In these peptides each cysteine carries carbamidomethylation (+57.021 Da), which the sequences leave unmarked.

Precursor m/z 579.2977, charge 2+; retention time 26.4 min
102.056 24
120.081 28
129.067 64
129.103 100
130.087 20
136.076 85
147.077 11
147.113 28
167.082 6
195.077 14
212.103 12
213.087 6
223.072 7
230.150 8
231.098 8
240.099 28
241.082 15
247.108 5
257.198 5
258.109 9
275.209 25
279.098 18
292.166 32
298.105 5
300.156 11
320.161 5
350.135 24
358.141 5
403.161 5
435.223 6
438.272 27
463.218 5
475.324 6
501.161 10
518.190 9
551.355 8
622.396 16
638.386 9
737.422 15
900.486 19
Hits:
1. EQYDAIYKK	very strong
Mods: none; Monoisotopic mass: 1156.5764 Da; Error: +3.8 ppm; Explained intensity: 71%; Bonds covered: 7 of 8; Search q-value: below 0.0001; Measured neutral mass: 1156.581 Da; Residues whose order the peaks leave open: E1-Q2
Peak identities: 129.103 y1-H2O; 136.076 imm. Y; 292.166 internal YK; 240.099 b2-H2O; 147.113 y1; 438.272 y3; 275.209 y2; 102.056 a1; 350.135 internal YDA; 130.087 y1-NH3; 900.486 y7; 279.098 internal YD; 622.396 y5; 241.082 b2-NH3; 737.422 y6; 300.156 internal DAI; 518.190 b4-H2O; 258.109 b2; 551.355 y4; 463.218 internal YDAI; 403.161 b3-H2O; 257.198 y2-H2O

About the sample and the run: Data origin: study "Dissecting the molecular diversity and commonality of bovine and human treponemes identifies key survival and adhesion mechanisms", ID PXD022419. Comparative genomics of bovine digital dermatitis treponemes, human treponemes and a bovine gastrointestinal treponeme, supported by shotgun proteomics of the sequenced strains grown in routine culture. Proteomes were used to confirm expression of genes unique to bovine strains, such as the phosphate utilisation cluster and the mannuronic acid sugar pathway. The proteins were cleaved with trypsin. Acquisition instrument: Q Exactive.